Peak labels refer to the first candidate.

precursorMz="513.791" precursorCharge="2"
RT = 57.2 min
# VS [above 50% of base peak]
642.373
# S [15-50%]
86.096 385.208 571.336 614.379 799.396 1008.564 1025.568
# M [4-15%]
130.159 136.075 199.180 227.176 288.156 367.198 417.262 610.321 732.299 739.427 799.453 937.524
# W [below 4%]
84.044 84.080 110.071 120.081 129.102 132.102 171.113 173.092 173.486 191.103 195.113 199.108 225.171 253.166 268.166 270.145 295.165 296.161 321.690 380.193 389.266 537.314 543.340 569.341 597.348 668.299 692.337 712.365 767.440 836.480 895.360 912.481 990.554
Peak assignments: 86.096 imm(L/I); 120.081 imm(F); 171.113 internal PT-28; 173.092 y2-18; 191.103 y2; 195.113 internal PP; 199.108 internal PT; 253.166 b2-17; 270.145 y3-18; 288.156 y3; 296.161 internal PPT; 321.690 b6^2; 367.198 y4-18; 385.208 y4; 389.266 a3; 417.262 b3; 543.340 a5; 571.336 b5; 610.321 y7; 614.379 a6; 642.373 b6; 739.427 b7; 836.480 b8; 937.524 b9
Ranked matches:
  RLFPGAPPTA (confidence 99%)
Modifications: none; Calculated mass: 1025.5658 Da; Matched intensity: 63%; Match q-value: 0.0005; Protein: Transcription factor JunD (JUND, P17535); Order taken from the database: R1-F3, P4-G5

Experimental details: Sample species: Homo sapiens. Conditions of this sample: run type: fraction series; strain: SK-N-MC expressing HLA-A*02:01; material: cells; health: Ewing sarcoma; treatment: untreated; extract: HLA class I peptides (bb7.2 immunoprecipitation); fraction: 9. The peptides were not produced by a protease digestion step. Analysis was carried out on Orbitrap Fusion.